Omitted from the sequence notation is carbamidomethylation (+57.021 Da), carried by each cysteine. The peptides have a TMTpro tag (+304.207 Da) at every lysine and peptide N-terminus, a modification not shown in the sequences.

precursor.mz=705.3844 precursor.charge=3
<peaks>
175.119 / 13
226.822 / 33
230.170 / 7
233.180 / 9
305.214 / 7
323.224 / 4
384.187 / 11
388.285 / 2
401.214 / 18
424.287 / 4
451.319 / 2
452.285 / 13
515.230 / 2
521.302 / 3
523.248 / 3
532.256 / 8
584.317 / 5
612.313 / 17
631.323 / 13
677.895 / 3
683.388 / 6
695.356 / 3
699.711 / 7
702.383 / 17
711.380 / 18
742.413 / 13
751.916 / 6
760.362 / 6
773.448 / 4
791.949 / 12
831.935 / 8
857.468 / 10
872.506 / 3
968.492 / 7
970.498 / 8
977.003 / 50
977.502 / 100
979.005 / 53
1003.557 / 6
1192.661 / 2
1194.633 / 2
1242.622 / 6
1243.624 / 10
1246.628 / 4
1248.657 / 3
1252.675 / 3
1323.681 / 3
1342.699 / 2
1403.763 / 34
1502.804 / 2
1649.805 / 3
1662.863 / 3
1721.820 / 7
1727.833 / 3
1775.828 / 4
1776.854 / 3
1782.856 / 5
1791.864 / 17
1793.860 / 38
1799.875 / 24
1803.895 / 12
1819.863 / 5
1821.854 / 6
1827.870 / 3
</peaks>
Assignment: FCVPNKEVMPER
Probability correct: 0.99
Close rivals: none close
Mods: only the fixed ones; Calculated monoisotopic mass: 2113.1309 Da; Precursor error: +0.2 ppm; Share of listed intensity explained: 37%; Cleavages seen: 9 of 11; Stretches of unproven order: P4-N5, P10-E11
Fragment matches:
y(1)	175.119
y(3)	401.214
y(4)	532.256
y(5)	631.323
y(6)	760.362
y(7)	1192.661
y(9)	1403.763
y(9)^2	702.383
y(10)^2	751.916
y(11)	1662.863
y(11)^2	831.935
b(1)	452.285
b(2)	612.313
b(3)	711.380
b(6)^2	677.895
b(7)^2	742.413
b(8)^2	791.949
b(9)^2	857.468
y(3)-NH3	384.187
y(4)-NH3	515.230
a(1)	424.287
a(2)	584.317
a(3)	683.388
p-NH3^3	699.711
int. PNKE	773.448
int. PNKEVM	1003.557
intact tag	305.214

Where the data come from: Cleavage enzyme: trypsin. Acquisition instrument: Orbitrap Fusion Lumos.